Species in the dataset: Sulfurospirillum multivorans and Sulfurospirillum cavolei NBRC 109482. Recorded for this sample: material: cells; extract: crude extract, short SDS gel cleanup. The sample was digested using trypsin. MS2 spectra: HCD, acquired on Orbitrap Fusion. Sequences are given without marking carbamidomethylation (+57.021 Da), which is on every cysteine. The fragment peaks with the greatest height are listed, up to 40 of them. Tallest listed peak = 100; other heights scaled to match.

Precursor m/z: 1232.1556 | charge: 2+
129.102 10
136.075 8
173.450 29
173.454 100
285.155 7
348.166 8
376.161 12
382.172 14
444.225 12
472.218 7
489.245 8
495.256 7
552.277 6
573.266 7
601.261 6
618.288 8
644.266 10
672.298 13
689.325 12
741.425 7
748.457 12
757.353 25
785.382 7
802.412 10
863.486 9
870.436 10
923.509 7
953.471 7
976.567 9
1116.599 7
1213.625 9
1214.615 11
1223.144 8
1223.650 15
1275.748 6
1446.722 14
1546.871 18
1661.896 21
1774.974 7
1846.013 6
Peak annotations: 129.10 -> y1-H2O | 348.17 -> a4 | 376.16 -> b4 | 472.22 -> b5-NH3 | 489.25 -> b5 | 601.26 -> b6-NH3 | 618.29 -> b6 | 672.30 -> b7-NH3 | 689.33 -> b7 | 748.46 -> y7 | 785.38 -> b8-NH3 | 802.41 -> b8 | 863.49 -> y8 | 923.51 -> y18++ | 976.57 -> y9 | 1223.14 -> p-H2O++ | 1223.65 -> p-NH3++ | 1275.75 -> y12 | 1546.87 -> y15 | 1661.90 -> y16 | 1774.97 -> y17 | 1846.01 -> y18
Best match: GGNFLEALN[Deamidated]GVDTVVLDKTGTLTK
Assignment confidence: good, 90%
Formula: C108H179N27O38; Monoisotopic mass: 2462.2904 Da; Error: +2.5 ppm; Matched intensity: 43%; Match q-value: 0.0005; Protein: P-type Zn(2+) transporter (SMUL_1016, A0AA86E1Y7); Protein positions: 349-372; Organism: Sulfurospirillum multivorans; Neutral mass: 2462.297 Da; Residues whose order the peaks leave open: G1-F4, G10-D12, T13-V15, K18-K24